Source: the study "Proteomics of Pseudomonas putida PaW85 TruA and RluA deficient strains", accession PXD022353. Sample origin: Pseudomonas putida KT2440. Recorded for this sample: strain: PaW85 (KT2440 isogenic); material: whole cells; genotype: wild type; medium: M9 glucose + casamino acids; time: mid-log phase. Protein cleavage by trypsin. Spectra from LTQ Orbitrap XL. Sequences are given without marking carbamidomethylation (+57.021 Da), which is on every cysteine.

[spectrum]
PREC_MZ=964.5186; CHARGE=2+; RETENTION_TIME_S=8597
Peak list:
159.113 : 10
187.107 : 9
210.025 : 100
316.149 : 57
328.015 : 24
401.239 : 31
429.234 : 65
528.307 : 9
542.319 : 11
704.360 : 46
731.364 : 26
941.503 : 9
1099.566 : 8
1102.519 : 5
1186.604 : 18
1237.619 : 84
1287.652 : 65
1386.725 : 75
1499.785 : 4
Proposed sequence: LSDLIVTSSAHIETLNSK
Reliability: strong
Elemental formula: C83H142N22O30
Monoisotopic mass: 1927.0262 Da
Precursor mass error: -1.9 ppm
Explained intensity: 52%
Bonds covered: 7 of 17
Protein: Methyl-accepting chemotaxis protein McpG (mcpG, Q88N45)
Organism: Pseudomonas putida
Measured neutral mass: 1927.023 Da
Order not fixed by the main ion series: L1-D3, S9-A10, H11-K18
Ions assigned: 316.149 (b3), 401.239 (a4), 429.234 (b4), 542.319 (b5), 941.503 (y8), 1099.566 (y10), 1186.604 (y11), 1287.652 (y12), 1386.725 (y13)